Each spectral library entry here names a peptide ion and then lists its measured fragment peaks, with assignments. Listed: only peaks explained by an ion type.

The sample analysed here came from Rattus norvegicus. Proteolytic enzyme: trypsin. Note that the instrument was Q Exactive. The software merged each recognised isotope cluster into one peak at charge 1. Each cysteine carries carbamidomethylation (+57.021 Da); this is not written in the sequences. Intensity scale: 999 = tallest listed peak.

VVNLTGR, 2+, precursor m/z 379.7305
72.081 999 immonium V
74.061 49 immonium T
86.097 597 immonium L/I
158.092 71 y1-17
171.149 492 a2
175.118 141 y1
199.144 81 b2
329.181 38 NLT internal
333.188 53 y3
446.274 79 y4
543.291 54 y5-17
560.315 352 y5
659.379 51 y6
Match confidence: 0.99

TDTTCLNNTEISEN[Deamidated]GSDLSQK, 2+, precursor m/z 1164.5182
217.081 144 b2
257.159 88 y2-18
258.143 133 y2-17
262.084 111 TC internal
275.168 95 y2
300.120 85 b3-18
318.128 67 b3
362.203 348 y3
388.165 106 CLN internal
401.167 136 b4-18
475.285 170 y4
561.195 80 b5-18
590.312 89 y5
674.281 88 b6-18
677.348 122 y6
734.365 616 y7
849.393 857 y8
978.431 170 y9
1065.474 999 y10
1133.437 87 b10-17
1178.548 245 y11
1307.588 263 y12
1408.627 200 y13
1522.697 92 y14
1636.734 214 y15
1749.801 145 y16
Match confidence: 0.90